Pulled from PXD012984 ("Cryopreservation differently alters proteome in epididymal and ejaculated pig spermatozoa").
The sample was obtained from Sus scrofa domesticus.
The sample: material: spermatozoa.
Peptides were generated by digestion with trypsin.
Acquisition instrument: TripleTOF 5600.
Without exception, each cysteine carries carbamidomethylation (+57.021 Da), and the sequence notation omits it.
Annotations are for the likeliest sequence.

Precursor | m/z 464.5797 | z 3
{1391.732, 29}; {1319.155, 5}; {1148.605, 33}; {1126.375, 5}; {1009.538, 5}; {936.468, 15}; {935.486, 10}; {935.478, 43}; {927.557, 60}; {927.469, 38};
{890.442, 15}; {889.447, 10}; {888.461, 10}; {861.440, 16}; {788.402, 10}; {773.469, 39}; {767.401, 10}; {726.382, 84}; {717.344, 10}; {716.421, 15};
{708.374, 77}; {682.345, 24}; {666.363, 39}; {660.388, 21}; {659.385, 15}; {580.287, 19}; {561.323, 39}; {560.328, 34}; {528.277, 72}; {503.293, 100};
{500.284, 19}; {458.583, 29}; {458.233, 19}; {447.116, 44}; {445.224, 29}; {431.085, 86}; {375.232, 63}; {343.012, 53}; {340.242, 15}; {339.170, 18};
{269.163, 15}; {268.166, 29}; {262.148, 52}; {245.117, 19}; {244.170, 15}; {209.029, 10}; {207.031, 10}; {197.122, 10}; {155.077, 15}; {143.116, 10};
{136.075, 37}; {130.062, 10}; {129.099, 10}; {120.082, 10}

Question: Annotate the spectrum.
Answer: 503.293 is y4, 726.382 is b6, 708.374 is b6-H2O, 528.277 is b4, 375.232 is y3, 262.148 is y2, 666.363 is y5, 136.075 is immonium Y, 445.224 is b7++, 458.583 is precursor-H2O+++, 1391.732 is precursor, 500.284 is a4, 861.440 is a7, 767.401 is y6, 889.447 is b7

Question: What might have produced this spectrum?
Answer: ERLEPTYQLSR, probability 0.99

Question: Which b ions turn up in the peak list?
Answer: b4, b6 and b7.

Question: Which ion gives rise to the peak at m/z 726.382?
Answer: m/z 726.382 is identified as b6, representing the first 6 residues (ERLEPT), charge 1+.